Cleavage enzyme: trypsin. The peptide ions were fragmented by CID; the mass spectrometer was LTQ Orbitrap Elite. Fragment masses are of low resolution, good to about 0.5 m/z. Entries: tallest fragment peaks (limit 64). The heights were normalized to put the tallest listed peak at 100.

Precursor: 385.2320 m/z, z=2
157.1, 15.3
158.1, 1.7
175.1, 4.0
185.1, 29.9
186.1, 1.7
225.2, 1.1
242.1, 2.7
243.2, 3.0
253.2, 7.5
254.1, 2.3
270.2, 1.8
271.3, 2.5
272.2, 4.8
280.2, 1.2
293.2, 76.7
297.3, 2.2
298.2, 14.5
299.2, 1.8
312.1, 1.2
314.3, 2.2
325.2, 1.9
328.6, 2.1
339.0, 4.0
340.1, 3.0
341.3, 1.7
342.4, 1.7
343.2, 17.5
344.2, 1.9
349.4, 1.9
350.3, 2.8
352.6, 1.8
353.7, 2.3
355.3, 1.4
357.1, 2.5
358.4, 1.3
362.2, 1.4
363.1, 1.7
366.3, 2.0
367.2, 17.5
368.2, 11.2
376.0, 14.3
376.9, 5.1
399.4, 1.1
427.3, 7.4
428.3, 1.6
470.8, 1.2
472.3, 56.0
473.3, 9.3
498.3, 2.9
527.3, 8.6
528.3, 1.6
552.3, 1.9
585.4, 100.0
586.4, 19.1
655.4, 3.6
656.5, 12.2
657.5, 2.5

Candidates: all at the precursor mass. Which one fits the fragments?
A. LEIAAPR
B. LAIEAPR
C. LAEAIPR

B, peptide LAIEAPR. Ion types: b and y; matched: 9 for A, 12 for B and 9 for C.

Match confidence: very high
Peaks accounted for: 157.1 y1-H2O or a2; 175.1 y1; 185.1 b2; 272.2 y2; 293.2 y5^2+; 298.2 b3; 343.2 y3; 376.0 parent-H2O^2+; 427.3 b4; 428.3 b4 13C; 472.3 y4; 473.3 y4 13C; 498.3 b5; 585.4 y5; 586.4 y5 13C; 656.5 y6; 657.5 y6 13C